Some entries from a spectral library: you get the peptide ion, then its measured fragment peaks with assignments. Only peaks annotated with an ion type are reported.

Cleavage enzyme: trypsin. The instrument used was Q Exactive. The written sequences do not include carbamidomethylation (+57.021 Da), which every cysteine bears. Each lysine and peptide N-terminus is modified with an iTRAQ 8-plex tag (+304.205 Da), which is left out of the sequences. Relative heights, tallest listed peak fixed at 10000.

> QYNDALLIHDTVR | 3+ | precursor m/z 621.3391
110.0713 10000 <H immonium> / 136.0755 4235 <Y immonium> / 175.1187 4428 <y1> / 314.1639 1008 <y5^2+>
375.2334 954 <y3> / 433.2645 4605 <b1> / 490.2581 2368 <y4> / 627.3223 4042 <y5>
740.3983 2887 <y6> / 825.3995 3013 <b4> / 853.4831 2703 <y7> / 896.4298 2235 <b5>
1009.5144 998 <b6>
Probability: 99%